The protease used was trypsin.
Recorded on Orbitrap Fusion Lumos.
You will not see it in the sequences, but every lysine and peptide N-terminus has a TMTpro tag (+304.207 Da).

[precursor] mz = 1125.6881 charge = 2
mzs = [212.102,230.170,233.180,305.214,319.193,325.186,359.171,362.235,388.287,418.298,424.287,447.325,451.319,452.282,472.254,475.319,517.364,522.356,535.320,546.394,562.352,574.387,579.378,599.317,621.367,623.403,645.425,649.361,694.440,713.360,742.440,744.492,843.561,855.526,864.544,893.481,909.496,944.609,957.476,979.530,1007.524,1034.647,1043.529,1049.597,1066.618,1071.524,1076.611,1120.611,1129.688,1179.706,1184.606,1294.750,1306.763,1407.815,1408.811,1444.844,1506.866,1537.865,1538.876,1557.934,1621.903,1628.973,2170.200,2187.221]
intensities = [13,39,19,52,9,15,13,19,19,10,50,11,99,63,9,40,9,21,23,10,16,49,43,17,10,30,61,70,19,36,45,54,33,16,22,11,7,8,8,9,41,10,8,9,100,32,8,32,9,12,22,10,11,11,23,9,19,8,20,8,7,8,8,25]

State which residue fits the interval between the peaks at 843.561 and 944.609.
The difference is 101.048, which corresponds to threonine (T), residue mass 101.048.

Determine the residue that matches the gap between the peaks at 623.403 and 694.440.
It works out to 71.037, which fits alanine (A) (residue mass 71.037).

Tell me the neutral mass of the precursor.
Neutral mass: 2249.362 Da; formula: (m/z − 1.00728) × 2.

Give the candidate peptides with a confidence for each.
1. GLVAVVTGGASGLGLATAK (confidence 99%)

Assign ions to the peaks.
451.319 → y1
522.356 → y2
623.403 → y3
694.440 → y4
864.544 → y6
1034.647 → y8
1306.763 → y12
1407.815 → y13
1506.866 → y14
362.235 → b1
475.319 → b2
574.387 → b3
645.425 → b4
744.492 → b5
843.561 → b6
944.609 → b7
1129.688 → b10
447.325 → a2
546.394 → a3
305.214 → whole tag

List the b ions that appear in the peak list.
b1, b2, b3, b4, b5, b6, b7 and b10.

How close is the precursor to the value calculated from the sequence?
m/z calculated: 1125.6875. Resulting error: +0.5 ppm.